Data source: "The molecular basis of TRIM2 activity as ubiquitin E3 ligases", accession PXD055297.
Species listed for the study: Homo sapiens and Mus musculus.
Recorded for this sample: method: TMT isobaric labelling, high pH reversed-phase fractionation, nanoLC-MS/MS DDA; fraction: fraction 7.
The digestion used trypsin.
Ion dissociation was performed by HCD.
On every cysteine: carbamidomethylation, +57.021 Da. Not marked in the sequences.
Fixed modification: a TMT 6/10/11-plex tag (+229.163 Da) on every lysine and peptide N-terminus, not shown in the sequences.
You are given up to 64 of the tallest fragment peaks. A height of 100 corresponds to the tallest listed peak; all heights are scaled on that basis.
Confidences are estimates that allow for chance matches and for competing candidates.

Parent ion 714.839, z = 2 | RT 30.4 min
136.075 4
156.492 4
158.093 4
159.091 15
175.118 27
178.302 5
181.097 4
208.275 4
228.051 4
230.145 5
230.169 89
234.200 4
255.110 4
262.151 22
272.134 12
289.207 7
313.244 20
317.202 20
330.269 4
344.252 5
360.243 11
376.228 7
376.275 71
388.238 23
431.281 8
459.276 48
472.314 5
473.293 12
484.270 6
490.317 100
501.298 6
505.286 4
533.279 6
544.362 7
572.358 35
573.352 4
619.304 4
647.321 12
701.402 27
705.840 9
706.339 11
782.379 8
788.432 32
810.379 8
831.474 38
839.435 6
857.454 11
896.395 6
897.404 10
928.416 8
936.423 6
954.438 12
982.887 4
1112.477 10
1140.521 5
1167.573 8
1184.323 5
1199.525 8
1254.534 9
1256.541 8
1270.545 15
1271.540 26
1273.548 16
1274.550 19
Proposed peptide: SSENYSGWNR
Estimated probability: 99%
Formula: C58[13C]4H90N17[15N]O21
Theoretical neutral mass: 1427.6632 Da
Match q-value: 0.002
Measured neutral mass: 1427.663 Da
Peptide ends: one end was not made by the enzyme
Residues the ladder does not order: S2-E3
Labelled peaks: 136.075 Imm-Y, 158.093 y(1)-NH3, 159.091 Imm-W, 175.118 y(1), 230.169 cleaved tag, 272.134 y(2)-NH3, 289.207 a(1), 317.202 b(1), 505.286 a(3), 533.279 b(3), 619.304 y(5), 647.321 b(4), 705.840 precursor-H2O++, 706.339 precursor-NH3++, 810.379 b(5), 896.395 y(7), 897.404 b(6), 936.423 b(7)-H2O, 954.438 b(7), 1112.477 y(9), 1140.521 b(8), 1254.534 b(9)